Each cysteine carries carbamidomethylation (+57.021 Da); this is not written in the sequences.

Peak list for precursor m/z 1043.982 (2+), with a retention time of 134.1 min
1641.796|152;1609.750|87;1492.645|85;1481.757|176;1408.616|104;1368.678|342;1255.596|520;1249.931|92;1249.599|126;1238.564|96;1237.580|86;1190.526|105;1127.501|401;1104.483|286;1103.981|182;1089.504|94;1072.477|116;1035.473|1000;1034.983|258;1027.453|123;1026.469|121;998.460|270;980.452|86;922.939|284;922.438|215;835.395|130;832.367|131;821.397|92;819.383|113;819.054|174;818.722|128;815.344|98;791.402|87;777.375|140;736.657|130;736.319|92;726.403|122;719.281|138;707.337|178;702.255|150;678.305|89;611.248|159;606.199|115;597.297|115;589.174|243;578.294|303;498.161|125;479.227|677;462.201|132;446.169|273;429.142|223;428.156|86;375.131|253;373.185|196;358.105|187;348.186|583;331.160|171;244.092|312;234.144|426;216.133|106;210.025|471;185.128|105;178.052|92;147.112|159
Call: QDMACLLKEYQEVMNSK - almost certain, 99%
Modified residues: only the fixed ones; Elemental formula: C87H143N23O30S3; Theoretical neutral mass: 2085.9533 Da; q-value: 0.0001; Order not fixed by the main ion series: Q1-D2
Assigned peaks:
147.112,y(1)
216.133,y(2)-H2O
234.144,y(2)
244.092,b(2)
331.160,y(3)-NH3
348.186,y(3)
358.105,b(3)-NH3
375.131,b(3)
428.156,b(4)-H2O
429.142,b(4)-NH3
446.169,b(4)
462.201,y(4)-NH3
479.227,y(4)
578.294,y(5)
589.174,b(5)-NH3
606.199,b(5)
702.255,b(6)-NH3
707.337,y(6)
719.281,b(6)
815.344,b(7)-NH3
821.397,y(13)^2
832.367,b(7)
835.395,y(7)
922.438,y(15)^2
922.939,y(15)^2 iso1
980.452,y(8)-H2O
998.460,y(8)
1034.983,parent-H2O^2
1035.473,parent-NH3^2
1072.477,b(9)-NH3
1089.504,b(9)
1127.501,y(9)
1237.580,y(10)-H2O
1238.564,y(10)-NH3
1255.596,y(10)
1368.678,y(11)
1481.757,y(12)
1492.645,b(12)-NH3
1641.796,y(13)

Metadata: Species listed for the study: Homo sapiens and Mus musculus. The peptides come from proteins digested with trypsin. Instrument = Q Exactive.